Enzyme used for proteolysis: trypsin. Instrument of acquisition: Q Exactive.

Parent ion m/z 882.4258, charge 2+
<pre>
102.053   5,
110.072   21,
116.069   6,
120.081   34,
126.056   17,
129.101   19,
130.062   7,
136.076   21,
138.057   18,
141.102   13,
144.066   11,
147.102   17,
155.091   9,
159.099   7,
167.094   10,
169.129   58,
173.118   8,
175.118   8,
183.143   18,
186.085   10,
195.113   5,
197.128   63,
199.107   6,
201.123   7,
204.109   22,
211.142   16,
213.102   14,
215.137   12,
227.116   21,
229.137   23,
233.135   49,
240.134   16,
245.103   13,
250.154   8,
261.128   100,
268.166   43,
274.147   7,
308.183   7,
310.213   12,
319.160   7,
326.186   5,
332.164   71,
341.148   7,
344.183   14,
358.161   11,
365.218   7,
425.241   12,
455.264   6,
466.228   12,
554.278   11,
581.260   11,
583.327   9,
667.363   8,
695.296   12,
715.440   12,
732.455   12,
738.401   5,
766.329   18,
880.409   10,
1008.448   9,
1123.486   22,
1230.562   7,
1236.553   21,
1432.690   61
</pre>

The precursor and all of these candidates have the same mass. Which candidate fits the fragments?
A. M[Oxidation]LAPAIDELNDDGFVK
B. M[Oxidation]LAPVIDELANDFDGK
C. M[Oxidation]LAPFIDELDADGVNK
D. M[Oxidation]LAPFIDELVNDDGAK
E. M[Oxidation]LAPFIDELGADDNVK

Answer: B

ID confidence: very high
Peak identities: Imm-F (120.081), y1-H2O (129.101), b2-CH4SO (197.128), a2 (233.135), b2 (261.128), b3-CH4SO (268.166), int(PVI) (310.213), y3 (319.160), b3 (332.164), int(IDE) (358.161), b4-CH4SO (365.218), int(PVID) (425.241), y4 (466.228), int(PVIDE) (554.278), y5 (581.260), int(PVIDEL) (667.363), y6 (695.296), y7 (766.329), y9 (1008.448), y10 (1123.486), y11 (1236.553), y13 (1432.690)